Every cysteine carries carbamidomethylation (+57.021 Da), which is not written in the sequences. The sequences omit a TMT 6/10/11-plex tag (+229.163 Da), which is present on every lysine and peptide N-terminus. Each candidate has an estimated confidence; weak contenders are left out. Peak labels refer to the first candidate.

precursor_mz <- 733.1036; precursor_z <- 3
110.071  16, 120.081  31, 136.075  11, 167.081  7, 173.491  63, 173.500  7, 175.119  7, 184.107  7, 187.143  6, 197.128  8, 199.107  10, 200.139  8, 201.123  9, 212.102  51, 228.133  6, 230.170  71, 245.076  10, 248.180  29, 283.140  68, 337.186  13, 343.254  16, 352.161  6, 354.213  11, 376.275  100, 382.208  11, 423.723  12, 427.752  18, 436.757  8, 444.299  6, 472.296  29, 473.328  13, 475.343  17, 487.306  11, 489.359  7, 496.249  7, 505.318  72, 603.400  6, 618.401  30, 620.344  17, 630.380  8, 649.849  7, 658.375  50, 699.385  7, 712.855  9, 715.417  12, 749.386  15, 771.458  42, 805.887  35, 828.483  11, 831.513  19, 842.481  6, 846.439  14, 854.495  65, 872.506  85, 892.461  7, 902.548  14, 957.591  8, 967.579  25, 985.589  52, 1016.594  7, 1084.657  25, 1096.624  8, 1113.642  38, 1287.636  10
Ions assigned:
376.275,y1 +K
505.318,y2 +E
618.401,y3 +L
831.513,y5 +VN
902.548,y6 +A
1016.594,y7 +N
1113.642,y8 +P
343.254,b1 +L
472.296,b2 +E
658.375,b3 +W
771.458,b4 +L
872.506,b5 +T
985.589,b6 +L
1084.657,b7 +V
487.306,y2-H2O
715.417,y4-NH3
1096.624,y8-NH3
854.495,b5-H2O
967.579,b6-H2O
444.299,a2
630.380,a3
957.591,a6
184.107,int PN-CO
197.128,int VP
200.139,int NL-CO
212.102,int PN
228.133,int NL
283.140,int PNA
382.208,int VPNA
496.249,int PNAVN
230.170,cleaved tag
Putative IDs: {"LEWLTLVPNAVNLEK": 0.99}
Modifications: only the fixed ones | Chemical formula: C97[13C]8H171N21[15N]2O27 | Share of listed intensity explained: 68% | Bonds covered: 13 of 14 | Observed mass: 2196.289 Da | Order not shown by the fragments: V11-N12

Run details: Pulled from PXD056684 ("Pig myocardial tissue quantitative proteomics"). Sample from Sus scrofa domesticus. Myocardial proteins were digested with trypsin on 30K filters and labelled with TMT10plex. Peptides were separated on a 50 cm C18 nano-column with a 300 min gradient and analysed on an Orbitrap Fusion by DDA with HCD fragmentation. Sample details: strain: Large White; material: myocardial tissue. Proteolytic enzyme: trypsin. The mass spectrometer used was Orbitrap Fusion, with HCD as the fragmentation method.